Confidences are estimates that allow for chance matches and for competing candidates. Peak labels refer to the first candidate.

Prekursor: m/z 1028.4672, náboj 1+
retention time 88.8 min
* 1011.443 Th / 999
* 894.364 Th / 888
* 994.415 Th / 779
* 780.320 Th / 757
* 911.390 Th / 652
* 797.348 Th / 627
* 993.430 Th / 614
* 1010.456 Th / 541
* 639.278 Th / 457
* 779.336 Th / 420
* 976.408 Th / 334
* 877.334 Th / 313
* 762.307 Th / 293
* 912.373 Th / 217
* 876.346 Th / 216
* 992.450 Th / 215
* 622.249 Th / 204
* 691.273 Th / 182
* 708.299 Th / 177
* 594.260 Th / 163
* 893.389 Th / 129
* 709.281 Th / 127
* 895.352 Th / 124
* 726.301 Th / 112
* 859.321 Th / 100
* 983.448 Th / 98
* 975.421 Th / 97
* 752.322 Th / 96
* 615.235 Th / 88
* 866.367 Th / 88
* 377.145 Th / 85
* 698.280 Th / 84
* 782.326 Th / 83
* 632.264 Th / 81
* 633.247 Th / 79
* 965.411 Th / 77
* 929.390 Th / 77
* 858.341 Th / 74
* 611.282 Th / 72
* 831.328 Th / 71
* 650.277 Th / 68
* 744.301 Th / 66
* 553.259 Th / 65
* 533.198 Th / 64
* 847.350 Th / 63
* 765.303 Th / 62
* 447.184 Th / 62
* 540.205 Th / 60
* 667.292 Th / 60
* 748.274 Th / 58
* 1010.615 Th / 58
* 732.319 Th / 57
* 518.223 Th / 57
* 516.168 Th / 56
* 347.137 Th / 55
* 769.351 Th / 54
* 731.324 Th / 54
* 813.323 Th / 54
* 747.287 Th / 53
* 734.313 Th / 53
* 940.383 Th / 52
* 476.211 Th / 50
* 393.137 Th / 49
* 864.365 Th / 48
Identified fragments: 553.26 y5; 667.29 y6 +N; 782.33 y7 +D; 929.39 y8 +F; 476.21 b4; 639.28 b5 +Y; 726.30 b6 +S; 797.35 b7 +A; 911.39 b8 +N; 650.28 y6-NH3; 765.30 y7-NH3; 912.37 y8-NH3; 622.25 b5-NH3; 708.30 b6-H2O; 709.28 b6-NH3; 779.34 b7-H2O; 780.32 b7-NH3; 893.39 b8-H2O; 894.36 b8-NH3; 611.28 a5; 769.35 a7; 1010.46 precursor-H2O; 1011.44 precursor-NH3; 377.15 int. FDN; 393.14 int. DNY; 540.21 int. FDNY
Suggested sequence: VFDNYSANV
Match confidence: firm, 99%
Other possibilities: none in contention
Modifications: none; Molecular formula: C46H65N11O16; Cleavages seen: 8 of 8; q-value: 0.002; Measured neutral mass: 1027.460 Da; Order taken from the database: none

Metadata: The sample was prepared from Homo sapiens. Sample conditions: material: peripheral blood mononuclear cells; clinical group: acute myeloid leukemia; extract: HLA-bound peptides (immunoprecipitation). These are peptides measured without any protease digest. Fragmented using CID.